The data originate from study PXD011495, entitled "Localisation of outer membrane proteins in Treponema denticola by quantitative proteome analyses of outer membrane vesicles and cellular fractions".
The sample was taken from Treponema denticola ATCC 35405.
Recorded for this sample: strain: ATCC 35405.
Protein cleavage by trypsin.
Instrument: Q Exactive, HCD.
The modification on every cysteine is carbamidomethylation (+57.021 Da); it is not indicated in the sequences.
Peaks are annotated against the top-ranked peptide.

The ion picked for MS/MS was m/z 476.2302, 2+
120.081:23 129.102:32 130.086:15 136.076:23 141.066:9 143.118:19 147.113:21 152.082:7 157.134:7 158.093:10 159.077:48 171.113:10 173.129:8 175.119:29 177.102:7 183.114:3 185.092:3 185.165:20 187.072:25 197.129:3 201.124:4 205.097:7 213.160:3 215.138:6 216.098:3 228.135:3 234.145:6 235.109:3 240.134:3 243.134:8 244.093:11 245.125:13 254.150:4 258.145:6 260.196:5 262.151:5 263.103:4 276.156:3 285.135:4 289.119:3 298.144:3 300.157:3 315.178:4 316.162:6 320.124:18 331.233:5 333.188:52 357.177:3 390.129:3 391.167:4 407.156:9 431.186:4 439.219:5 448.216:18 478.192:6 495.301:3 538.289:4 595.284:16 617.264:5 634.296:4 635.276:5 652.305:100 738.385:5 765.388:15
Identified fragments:
mz,ion
175.119,y1 +R
262.151,y2 +S
333.188,y3 +A
448.216,y4 +D
595.284,y5 +F
298.144,y5++
652.305,y6 +G
765.388,y7 +I
187.072,b2 +DA
300.157,b3 +I
357.177,b4 +G
158.093,y1-NH3
245.125,y2-NH3
315.178,y3-H2O
316.162,y3-NH3
431.186,y4-NH3
216.098,y4-NH3++
634.296,y6-H2O
635.276,y6-NH3
159.077,a2
143.118,IG-CO internal
171.113,IG internal
177.102,GF-CO internal
205.097,GF internal
235.109,FD-CO internal
263.103,FD internal
320.124,GFD internal
120.081,imm F
Best match: DAIGFDASR
Reliability: 99%
Elemental formula: C40H62N12O15 | Monoisotopic mass: 950.4458 Da | Precursor error: +0.1 ppm | Bonds covered: 7 of 8 | Source protein: Flagellar M-ring protein FliF (fliF, Q73NE0) | Species: Treponema denticola | Neutral mass: 950.446 Da | Residues whose order the peaks leave open: D1-A2